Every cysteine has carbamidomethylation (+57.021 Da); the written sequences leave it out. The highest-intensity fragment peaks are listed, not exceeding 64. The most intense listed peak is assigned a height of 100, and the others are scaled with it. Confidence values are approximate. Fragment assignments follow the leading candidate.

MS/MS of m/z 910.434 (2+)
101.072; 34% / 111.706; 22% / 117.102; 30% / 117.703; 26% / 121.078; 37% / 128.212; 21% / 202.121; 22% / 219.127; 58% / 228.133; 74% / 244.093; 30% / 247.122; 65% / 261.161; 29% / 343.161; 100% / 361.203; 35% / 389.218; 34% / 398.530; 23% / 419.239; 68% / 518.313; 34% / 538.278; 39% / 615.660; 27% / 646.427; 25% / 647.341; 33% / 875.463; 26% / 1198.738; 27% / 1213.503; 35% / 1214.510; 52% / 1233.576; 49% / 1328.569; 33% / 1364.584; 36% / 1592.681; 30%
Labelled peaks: {"imm(Q)": 101.072, "b2": 228.133, "b3": 343.161, "y3": 419.239, "y4": 518.313, "y5": 647.341, "y7": 875.463, "y10": 1233.576}
Top candidate: VQDIMDNEVEEVRPF
Conf.: very high, 99%
Mods: none | Monoisotopic mass: 1818.8458 Da | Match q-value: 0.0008 | Protein match: diaminopimelate decarboxylase (LOC112275933, A0A2K1IJN2) | Location: 109-123 | Species: Physcomitrium patens | Precursor neutral mass: 1818.853 Da | Order not fixed by the main ion series: V1-Q2, I4-M5, D6-E8, V9-E10, R13-F15

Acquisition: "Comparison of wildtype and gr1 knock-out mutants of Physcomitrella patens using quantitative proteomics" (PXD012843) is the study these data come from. The sample under study is from Physcomitrium patens. Conditions of this sample: material: protonema; treatment: low light; mixed genotypes: wild type background (plastid roGFP2 sensor line) and gr1 knockout. Peptides were generated by digestion with trypsin. Instrument and fragmentation method: Q Exactive, HCD.